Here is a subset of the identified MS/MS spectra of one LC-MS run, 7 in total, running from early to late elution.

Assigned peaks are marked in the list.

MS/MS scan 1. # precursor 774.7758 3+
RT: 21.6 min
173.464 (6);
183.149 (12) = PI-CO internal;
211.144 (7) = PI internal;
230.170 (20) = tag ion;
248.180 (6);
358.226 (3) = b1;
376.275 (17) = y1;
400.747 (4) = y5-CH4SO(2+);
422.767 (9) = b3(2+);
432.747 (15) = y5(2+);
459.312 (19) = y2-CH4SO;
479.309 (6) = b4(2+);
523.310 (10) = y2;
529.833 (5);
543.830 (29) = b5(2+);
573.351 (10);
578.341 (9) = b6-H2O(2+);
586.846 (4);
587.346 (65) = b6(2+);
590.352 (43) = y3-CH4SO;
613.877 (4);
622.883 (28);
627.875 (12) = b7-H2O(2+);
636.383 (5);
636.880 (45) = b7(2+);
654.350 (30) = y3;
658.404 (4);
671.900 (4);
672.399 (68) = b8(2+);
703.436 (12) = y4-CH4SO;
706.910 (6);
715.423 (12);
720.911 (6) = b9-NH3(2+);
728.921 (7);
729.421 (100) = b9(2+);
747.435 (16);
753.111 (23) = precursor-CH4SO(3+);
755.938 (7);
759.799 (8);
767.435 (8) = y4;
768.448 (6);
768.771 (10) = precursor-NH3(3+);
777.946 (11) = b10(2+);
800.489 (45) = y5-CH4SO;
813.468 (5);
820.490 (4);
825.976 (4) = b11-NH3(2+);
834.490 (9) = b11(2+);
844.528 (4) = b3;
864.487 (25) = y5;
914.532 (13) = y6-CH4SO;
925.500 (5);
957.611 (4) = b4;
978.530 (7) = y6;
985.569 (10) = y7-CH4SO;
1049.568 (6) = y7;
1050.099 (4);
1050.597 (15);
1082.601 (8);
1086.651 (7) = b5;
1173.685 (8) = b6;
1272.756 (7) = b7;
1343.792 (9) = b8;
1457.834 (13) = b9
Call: (tmt)-QK(tmt)ELESVANPIMM(ox)K(tmt) with an M+1 precursor
Reliability: 0.95
Modifications: a TMT 6/10/11-plex tag on the N-terminus, a TMT 6/10/11-plex tag on K2, oxidation on M13 and a TMT 6/10/11-plex tag on K14
Share of listed intensity explained: 81%
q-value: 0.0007
Organism: Chaetomium thermophilum
Precursor neutral mass: 2321.306 Da (M+1 peak)
Order not fixed by the main ion series: K2-E3

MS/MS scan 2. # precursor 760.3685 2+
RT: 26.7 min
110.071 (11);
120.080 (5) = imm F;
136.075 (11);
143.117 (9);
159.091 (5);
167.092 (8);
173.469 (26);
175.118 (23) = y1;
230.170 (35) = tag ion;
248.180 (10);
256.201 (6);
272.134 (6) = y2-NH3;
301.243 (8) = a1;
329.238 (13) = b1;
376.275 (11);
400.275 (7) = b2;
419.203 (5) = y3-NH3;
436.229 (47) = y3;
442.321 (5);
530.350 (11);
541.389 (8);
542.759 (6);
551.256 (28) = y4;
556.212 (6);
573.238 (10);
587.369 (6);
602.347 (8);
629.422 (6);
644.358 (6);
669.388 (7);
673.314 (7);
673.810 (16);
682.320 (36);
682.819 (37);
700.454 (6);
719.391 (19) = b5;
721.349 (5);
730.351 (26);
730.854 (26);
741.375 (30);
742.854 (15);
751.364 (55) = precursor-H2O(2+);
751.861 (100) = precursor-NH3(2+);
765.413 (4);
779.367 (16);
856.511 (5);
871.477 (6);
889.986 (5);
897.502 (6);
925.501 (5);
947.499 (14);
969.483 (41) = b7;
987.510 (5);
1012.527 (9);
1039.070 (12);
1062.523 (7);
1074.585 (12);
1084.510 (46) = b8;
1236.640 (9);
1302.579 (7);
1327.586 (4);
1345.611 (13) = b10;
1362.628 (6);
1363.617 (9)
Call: (tmt)-VAFGDIDDFNR + a sodium ion in place of a proton (+21.982 Da) (site open)
Reliability: 0.90
Organism: Chaetomium thermophilum
Precursor neutral mass: 1518.722 Da

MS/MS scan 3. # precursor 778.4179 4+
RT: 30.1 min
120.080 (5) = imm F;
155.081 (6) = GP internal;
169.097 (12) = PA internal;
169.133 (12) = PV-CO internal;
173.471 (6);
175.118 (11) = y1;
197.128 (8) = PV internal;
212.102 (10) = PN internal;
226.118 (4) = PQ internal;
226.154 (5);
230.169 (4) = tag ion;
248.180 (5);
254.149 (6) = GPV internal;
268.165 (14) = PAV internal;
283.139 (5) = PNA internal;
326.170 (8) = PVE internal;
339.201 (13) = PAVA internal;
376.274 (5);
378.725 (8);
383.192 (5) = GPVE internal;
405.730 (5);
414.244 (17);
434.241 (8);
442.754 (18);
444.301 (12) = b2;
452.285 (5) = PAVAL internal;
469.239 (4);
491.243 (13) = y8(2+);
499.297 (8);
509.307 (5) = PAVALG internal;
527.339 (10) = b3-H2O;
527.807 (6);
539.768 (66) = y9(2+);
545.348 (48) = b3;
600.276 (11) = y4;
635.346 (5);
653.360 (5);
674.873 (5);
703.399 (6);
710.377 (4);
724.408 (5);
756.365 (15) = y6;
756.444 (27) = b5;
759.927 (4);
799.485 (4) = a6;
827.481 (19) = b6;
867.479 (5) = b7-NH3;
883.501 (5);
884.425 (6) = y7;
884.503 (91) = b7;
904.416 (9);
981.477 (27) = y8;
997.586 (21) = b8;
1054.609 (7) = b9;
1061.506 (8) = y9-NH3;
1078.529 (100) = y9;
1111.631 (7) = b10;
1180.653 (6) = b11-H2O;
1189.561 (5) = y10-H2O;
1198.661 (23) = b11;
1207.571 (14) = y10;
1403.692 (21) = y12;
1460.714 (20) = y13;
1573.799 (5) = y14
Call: (tmt)-TITPNAGIGGSPAVALGPVEPPQGVYFDR with an M+1 precursor
Reliability: 0.99
Modifications: a TMT 6/10/11-plex tag on the N-terminus
Share of listed intensity explained: 84%
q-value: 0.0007
Organism: Chaetomium thermophilum
Precursor neutral mass: 3109.642 Da (M+1 peak)
Order not fixed by the main ion series: T1-I2, P4-N5, P12-A15, P18-V19, G24-V25, Y26-D28

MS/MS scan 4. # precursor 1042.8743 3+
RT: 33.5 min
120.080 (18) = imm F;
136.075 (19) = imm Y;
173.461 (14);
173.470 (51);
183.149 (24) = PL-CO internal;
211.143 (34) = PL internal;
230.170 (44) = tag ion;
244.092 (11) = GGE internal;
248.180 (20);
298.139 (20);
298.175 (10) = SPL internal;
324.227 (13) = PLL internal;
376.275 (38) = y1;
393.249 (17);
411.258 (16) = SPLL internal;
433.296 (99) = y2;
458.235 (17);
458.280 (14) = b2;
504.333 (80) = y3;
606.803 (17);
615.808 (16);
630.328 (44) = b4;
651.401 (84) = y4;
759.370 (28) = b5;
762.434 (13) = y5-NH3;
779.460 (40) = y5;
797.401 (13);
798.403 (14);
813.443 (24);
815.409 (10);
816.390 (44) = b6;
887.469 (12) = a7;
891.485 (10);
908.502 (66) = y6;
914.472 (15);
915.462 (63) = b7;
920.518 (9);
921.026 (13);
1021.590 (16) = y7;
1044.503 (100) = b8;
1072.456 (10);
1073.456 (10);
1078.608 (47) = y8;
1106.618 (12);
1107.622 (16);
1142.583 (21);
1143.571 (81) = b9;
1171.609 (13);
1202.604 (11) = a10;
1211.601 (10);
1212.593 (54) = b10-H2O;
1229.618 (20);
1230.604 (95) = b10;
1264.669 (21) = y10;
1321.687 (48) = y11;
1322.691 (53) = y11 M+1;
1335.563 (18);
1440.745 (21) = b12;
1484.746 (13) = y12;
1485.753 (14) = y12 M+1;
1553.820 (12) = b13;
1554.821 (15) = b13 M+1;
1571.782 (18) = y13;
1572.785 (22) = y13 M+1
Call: (tmt)-VEGN(deam)EGVEVSPLLSYGGEGLEQFAGK(tmt) with an M+2 precursor
Reliability: 0.90
Modifications: a TMT 6/10/11-plex tag on the N-terminus, deamidation on N4 and a TMT 6/10/11-plex tag on K26
Share of listed intensity explained: 78%
Organism: Chaetomium thermophilum
Precursor neutral mass: 3125.601 Da (M+2 peak)
Order not fixed by the main ion series: V1-E2, G3-N4, P11-L12, G17-E18

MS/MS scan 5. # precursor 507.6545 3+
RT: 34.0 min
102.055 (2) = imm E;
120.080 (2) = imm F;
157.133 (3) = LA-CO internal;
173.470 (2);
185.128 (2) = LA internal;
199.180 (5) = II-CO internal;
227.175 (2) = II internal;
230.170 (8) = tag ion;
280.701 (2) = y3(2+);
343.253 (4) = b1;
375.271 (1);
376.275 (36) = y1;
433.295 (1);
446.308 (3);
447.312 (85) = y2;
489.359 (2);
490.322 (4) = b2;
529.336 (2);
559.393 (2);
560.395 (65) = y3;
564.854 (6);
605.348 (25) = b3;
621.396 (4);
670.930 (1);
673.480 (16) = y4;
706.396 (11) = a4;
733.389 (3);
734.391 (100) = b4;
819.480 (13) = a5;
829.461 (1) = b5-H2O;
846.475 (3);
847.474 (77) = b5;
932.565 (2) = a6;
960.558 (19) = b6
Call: (tmt)-LFDEIILAK(tmt) with an M+1 precursor
Reliability: 0.99
Modifications: a TMT 6/10/11-plex tag on the N-terminus and a TMT 6/10/11-plex tag on K9
Share of listed intensity explained: 94%
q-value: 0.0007
Organism: Chaetomium thermophilum
Precursor neutral mass: 1519.942 Da (M+1 peak)
Order not fixed by the main ion series: none

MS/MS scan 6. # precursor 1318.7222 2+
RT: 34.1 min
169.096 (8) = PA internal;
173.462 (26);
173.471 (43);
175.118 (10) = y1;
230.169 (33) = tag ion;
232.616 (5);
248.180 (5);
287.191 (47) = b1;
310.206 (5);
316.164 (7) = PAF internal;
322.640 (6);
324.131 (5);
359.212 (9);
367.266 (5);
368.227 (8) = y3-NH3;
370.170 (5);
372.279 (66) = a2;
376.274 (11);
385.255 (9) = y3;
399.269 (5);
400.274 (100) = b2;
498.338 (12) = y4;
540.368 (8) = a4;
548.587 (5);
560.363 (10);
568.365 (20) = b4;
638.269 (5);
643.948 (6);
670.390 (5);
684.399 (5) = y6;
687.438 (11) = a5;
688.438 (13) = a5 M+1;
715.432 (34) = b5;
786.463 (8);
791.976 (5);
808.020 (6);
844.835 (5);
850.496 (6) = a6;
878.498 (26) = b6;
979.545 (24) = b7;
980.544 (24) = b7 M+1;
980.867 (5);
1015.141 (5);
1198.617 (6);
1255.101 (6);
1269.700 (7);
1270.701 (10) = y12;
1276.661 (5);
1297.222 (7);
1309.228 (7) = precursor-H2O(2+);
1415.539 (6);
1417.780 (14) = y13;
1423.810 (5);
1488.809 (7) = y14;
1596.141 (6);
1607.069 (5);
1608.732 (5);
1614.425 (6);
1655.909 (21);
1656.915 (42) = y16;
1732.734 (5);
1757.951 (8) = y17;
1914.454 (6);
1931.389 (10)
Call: (tmt)-GIPAFYTPAAFGTVVQ(deam)TGELPLR with an M+1 precursor
Reliability: 0.90
Modifications: a TMT 6/10/11-plex tag on the N-terminus and deamidation on Q16
Share of listed intensity explained: 65%
Organism: Chaetomium thermophilum
Precursor neutral mass: 2635.430 Da (M+1 peak)
Order not fixed by the main ion series: P3-A4, P8-A9, G12-T17, G18-E19, P21-L22

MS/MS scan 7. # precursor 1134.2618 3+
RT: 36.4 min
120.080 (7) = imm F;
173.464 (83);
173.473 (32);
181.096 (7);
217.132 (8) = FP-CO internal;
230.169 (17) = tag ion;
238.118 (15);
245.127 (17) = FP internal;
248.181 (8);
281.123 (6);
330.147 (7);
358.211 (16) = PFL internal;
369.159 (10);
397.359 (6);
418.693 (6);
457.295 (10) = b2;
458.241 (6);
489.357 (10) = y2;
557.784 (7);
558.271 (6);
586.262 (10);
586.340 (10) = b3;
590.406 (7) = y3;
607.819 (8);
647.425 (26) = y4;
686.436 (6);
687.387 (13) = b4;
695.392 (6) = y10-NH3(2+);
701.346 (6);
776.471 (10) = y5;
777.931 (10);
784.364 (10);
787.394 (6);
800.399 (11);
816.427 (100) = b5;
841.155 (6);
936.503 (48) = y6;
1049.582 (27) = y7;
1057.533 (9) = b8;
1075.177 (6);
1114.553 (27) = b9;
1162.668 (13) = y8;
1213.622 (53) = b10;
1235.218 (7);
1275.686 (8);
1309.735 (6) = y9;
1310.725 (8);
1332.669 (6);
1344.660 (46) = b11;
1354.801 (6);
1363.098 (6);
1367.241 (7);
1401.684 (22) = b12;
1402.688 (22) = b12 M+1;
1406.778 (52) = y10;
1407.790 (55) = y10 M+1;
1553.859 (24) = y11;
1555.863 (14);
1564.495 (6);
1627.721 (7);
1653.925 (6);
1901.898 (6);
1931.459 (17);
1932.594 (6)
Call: (tmt)-QVETEPGSGVMGPTM(ox)VFPFLIC(cam)EGTK(tmt)L with an M+2 precursor
Reliability: 0.90
Modifications: a TMT 6/10/11-plex tag on the N-terminus, oxidation on M15, carbamidomethylation on C22 and a TMT 6/10/11-plex tag on K26
Share of listed intensity explained: 63%
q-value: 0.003
Organism: Chaetomium thermophilum
Precursor neutral mass: 3399.764 Da (M+2 peak)
Order not fixed by the main ion series: Q1-V2, P6-S8, P13-V16, K26-L27

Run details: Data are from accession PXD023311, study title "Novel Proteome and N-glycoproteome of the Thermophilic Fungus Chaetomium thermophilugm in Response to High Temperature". The specimen is from Thermochaetoides thermophila. Sample conditions: strain: CGMCC 3.17990; material: mycelium; medium: CCM medium; time: 3 days growth; temperature: 30, 50 and 55 °C mixed in one TMT set; fraction: 10. The peptides come from proteins digested with trypsin. Recorded with HCD fragmentation (instrument: Q Exactive Plus).